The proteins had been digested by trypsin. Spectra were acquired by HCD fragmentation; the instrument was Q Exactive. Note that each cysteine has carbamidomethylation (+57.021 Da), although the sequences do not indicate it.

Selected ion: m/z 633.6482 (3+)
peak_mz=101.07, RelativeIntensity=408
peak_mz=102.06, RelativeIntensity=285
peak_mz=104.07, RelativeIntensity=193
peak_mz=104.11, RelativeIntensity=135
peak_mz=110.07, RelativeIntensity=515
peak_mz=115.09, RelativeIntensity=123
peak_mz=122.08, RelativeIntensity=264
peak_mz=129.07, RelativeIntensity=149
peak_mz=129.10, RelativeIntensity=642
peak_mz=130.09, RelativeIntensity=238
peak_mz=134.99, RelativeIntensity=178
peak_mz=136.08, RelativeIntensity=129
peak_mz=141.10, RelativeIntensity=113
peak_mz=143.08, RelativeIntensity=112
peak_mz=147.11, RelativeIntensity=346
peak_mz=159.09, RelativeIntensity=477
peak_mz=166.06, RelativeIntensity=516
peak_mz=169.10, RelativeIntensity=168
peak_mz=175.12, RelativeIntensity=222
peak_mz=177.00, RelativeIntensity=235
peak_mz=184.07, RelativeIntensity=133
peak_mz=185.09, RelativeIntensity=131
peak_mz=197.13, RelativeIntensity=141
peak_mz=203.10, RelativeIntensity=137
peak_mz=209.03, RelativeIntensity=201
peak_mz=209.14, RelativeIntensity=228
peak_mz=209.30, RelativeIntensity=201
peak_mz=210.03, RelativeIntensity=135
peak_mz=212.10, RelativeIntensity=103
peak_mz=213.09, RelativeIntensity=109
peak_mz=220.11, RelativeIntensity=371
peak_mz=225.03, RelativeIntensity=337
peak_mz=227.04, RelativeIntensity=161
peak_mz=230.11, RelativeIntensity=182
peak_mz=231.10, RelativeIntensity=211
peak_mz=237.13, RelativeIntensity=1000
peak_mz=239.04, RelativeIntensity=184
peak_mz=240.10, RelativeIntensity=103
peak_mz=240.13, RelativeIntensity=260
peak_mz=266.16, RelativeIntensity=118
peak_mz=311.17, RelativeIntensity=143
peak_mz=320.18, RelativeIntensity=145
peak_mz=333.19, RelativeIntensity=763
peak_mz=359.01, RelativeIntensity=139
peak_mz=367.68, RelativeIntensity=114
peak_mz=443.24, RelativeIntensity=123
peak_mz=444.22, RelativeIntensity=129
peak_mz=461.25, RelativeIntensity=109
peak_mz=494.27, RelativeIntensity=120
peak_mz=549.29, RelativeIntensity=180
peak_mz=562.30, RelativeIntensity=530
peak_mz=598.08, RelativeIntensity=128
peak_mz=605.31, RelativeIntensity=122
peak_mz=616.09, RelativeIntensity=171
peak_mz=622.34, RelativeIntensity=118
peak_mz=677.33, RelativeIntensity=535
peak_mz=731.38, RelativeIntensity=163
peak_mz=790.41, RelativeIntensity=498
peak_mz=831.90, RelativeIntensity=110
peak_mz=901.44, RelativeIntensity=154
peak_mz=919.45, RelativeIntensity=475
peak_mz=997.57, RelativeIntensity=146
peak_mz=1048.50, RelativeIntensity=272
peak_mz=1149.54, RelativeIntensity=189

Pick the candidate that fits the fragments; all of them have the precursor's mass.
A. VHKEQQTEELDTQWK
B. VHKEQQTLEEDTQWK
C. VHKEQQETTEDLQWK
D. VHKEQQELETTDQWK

A
Tally of matched b and y ions: 13 for A, 11 for B, 9 for C and 9 for D.

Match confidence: firm
Identified fragments: Q immonium at 101.07, E immonium at 102.06, H immonium at 110.07, y1-H2O at 129.10, y1-NH3 at 130.09, y1 at 147.11, W immonium at 159.09, internal TE-CO at 203.10, a2 at 209.14, internal QT-H2O at 212.10, internal TE-H2O at 213.09, internal QT at 230.11, internal TE at 231.10, b2 at 237.13, internal HK at 266.16, y2 at 333.19, y3-H2O at 443.24, y3-NH3 at 444.22, y3 at 461.25, b4 at 494.27, y4 at 562.30, b5-NH3 at 605.31, b5 at 622.34, y5 at 677.33, y6 at 790.41, y13^2 at 831.90, y7-H2O at 901.44, y7 at 919.45, y8 at 1048.50, y9 at 1149.54